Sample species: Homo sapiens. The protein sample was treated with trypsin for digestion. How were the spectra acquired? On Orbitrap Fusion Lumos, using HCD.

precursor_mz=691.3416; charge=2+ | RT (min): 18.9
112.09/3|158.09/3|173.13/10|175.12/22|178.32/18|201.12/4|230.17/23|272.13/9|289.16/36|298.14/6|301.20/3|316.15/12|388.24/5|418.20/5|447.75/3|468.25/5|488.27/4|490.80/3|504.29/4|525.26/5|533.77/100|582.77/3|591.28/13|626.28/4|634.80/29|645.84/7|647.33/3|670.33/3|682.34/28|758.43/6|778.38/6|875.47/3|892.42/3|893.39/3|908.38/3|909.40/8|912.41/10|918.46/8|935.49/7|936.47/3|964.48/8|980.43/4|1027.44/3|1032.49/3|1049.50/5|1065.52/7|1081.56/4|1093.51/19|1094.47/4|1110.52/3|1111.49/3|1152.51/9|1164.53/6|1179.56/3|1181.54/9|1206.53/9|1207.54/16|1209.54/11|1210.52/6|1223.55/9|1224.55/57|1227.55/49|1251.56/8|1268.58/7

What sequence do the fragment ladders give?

Given a precursor m/z of 691.3416 and a charge of 2+, the neutral mass equals 1380.669 Da.

Take water plus a proton (19.018) as the start and read the y series from the C-terminus:
y1 175.12: +156.10 = R
y2 289.16: +114.04 = N
y3 418.20: +129.04 = E
y5 935.49: +517.29 = tentatively C(+57.02) + K(+229.16), order unknown
y7 1181.54: +246.05 = tentatively D + M, order unknown
y8 1268.58: +87.04 = S
MH+ minus the last y ion: 113.10 = L/I

b series, read from the N-terminus, beginning at a proton (1.007):
b2 201.12: +200.11 = tentatively L/I + S, or T + V, order unknown
b3 316.15: +115.03 = D
b? 964.48: +648.33 = an unread stretch
b? 1093.51: +129.03 = E
b? 1207.54: +114.03 = N
The gap from the last b ion to the whole peptide (MH+, less water) is 156.13, which corresponds to R

b 316.15 plus y 935.49 differs from the neutral mass plus two protons by 131.04 = M

So far the sequence reads LSDM[517.29 Da]ENR, with masses in place of the unread parts. L = Leu or Ile.

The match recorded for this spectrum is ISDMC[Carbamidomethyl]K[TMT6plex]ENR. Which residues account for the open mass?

517.29: C[Carbamidomethyl]K[TMT6plex], 517.289 by calculation
Total: 1380.669 Da calculated, 1380.669 Da from the precursor.

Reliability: 99%
Labelled peaks: 533.77 (y6++); 289.16 (y2+); 634.80 (y8++); 682.34 (prec-H2O++); 230.17 (tag ion); 175.12 (y1+); 1093.51 (b7+); 1207.54 (b8+); 591.28 (y7++); 316.15 (b3+); 173.13 (a2+); 272.13 (y2-NH3+); 1181.54 (y7+); 1251.56 (y8-NH3+); 964.48 (b6+); 918.46 (y5-NH3+); 935.49 (y5+); 1268.58 (y8+); 1065.52 (a7+); 778.38 (internal MC[Carbamidomethyl]K[TMT6plex]E); 758.43 (y4-NH3+); 298.14 (b3-H2O+); 1164.53 (y7-NH3+); 525.26 (y6-NH3++); 468.25 (y5++); 1049.50 (y6-NH3+); 388.24 (y4++); 418.20 (y3+); 201.12 (b2+); 626.28 (y8-NH3++); 582.77 (y7-NH3++); 158.09 (y1-NH3+); 112.09 (imm R-NH3); 647.33 (internal C[Carbamidomethyl]K[TMT6plex]E); 1179.56 (a8+)